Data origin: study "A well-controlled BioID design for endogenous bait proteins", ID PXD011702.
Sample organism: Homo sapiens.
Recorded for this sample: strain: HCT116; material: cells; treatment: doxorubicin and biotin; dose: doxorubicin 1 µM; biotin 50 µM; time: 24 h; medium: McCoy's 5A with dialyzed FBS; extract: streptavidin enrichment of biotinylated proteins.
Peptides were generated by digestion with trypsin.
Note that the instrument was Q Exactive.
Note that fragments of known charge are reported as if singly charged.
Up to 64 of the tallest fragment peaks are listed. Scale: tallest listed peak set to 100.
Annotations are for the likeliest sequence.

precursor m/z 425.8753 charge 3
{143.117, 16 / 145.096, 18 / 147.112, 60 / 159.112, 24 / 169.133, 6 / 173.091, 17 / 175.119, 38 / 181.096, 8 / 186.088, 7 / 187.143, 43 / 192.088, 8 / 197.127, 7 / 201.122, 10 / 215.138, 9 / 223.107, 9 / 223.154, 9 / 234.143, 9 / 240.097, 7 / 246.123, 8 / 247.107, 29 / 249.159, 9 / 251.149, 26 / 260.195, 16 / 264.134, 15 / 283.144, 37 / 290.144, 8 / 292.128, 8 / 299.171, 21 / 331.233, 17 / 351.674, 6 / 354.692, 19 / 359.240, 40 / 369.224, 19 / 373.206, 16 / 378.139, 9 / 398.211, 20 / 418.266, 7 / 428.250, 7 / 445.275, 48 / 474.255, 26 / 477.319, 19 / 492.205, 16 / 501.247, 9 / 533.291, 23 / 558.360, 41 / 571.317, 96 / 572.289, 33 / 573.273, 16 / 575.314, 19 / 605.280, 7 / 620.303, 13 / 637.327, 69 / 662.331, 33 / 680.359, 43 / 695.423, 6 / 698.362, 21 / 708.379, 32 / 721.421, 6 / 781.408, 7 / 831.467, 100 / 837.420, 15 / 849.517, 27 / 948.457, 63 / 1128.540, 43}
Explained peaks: 571.317 -> y5, 948.457 -> y8-NH3, 1128.540 -> y9, 359.240 -> y3, 175.119 -> y1, 283.144 -> a2, 708.379 -> y6, 354.692 -> y6++, 837.420 -> y7
First choice: FYQEHPDLAR 99%
Modifications: none | Monoisotopic mass: 1274.6044 Da | Error: -0.2 ppm | Intensity explained: 26% | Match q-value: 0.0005 | Taxon: Homo sapiens | Measured neutral mass: 1274.604 Da